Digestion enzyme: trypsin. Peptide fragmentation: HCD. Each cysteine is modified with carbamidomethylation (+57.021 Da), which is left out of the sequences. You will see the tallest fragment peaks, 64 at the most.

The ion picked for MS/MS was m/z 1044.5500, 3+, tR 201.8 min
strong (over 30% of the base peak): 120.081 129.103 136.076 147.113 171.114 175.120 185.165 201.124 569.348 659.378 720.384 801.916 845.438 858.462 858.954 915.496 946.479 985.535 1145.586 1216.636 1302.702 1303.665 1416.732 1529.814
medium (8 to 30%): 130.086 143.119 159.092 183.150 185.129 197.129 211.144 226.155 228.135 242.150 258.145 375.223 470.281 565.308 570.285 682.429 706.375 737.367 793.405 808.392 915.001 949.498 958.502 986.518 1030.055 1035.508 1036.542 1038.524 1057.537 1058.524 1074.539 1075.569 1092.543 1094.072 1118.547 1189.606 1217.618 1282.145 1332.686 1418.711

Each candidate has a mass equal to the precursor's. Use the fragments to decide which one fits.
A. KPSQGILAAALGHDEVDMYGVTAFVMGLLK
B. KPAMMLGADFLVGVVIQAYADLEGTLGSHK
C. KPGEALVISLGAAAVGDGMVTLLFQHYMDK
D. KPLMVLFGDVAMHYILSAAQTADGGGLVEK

Answer: D
The matched b and y ions number 2 for A, 4 for B, 2 for C and 22 for D.

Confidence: confident
Ions assigned: y1 = 147.113 | y3 = 375.223 | y7 = 659.378 | y9 = 845.438 | y10 = 946.479 | y11 = 1074.539 | y12 = 1145.586 | y13 = 1216.636 | y14 = 1303.665 | y15 = 1416.732 | y16 = 1529.814 | y25++ = 1282.145 | b2 = 226.155 | b4 = 470.281 | b5 = 569.348 | b6 = 682.429 | b12 = 1302.702 | b13++ = 720.384 | b14++ = 801.916 | b15++ = 858.462 | b16++ = 915.001 | b17++ = 958.502 | y1-H2O = 129.103 | y1-NH3 = 130.086 | y2-H2O = 258.145 | y21-NH3++ = 1057.537 | b14-NH3++ = 793.405 | b17-H2O++ = 949.498 | b18-NH3++ = 985.535 | p-H2O+++ = 1038.524 | internal VA-CO = 143.119 | internal VA = 171.114 | internal PL-CO = 183.150 | internal LS = 201.124 | internal PL = 211.144 | internal GGL = 228.135 | immonium F = 120.081 | immonium Y = 136.076 | b16++ isotope = 915.496